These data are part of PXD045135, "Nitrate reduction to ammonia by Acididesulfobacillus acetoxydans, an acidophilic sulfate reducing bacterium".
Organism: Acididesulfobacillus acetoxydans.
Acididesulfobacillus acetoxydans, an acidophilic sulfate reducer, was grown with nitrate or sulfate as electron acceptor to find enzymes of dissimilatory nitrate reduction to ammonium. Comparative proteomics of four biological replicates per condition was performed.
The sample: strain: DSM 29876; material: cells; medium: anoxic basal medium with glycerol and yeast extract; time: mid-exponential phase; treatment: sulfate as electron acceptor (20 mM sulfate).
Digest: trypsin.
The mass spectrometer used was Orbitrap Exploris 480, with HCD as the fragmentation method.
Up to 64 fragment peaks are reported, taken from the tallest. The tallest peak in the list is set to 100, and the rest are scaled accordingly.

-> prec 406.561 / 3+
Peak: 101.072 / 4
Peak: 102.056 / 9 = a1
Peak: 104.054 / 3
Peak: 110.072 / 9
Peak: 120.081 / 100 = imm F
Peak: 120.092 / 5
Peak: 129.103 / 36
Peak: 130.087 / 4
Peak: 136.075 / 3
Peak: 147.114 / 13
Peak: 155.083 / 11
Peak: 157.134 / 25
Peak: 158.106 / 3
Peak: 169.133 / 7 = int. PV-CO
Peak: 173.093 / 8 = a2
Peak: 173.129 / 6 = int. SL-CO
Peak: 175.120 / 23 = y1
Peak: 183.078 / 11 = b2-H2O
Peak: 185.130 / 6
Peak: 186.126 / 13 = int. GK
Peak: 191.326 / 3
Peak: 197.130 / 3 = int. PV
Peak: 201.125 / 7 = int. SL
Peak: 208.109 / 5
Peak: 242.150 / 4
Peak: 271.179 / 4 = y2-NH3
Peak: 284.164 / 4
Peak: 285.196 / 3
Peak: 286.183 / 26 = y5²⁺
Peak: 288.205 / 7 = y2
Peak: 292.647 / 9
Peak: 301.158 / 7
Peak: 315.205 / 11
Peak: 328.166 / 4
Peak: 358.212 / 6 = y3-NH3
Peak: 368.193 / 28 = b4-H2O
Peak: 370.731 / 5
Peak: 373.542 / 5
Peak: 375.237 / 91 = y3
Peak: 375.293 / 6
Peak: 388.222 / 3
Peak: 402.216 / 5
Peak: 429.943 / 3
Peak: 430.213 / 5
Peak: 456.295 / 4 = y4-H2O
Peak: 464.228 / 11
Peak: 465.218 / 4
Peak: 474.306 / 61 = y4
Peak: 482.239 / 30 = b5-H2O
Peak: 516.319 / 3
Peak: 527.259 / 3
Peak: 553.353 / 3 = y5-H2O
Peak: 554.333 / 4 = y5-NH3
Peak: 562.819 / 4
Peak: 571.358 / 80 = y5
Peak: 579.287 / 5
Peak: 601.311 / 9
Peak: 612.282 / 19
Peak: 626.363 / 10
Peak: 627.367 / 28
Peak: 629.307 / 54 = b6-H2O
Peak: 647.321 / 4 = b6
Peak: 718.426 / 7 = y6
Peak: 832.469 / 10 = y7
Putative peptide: EAGKNFPVSLR
Probability correct: 99%
Lower-ranked matches: -
Chemical formula: C54H88N16O16; Intensity explained: 67%; Bond coverage: 7 of 10; Source protein: NADH oxidase (DEACI_0915, A0A8S0VW01)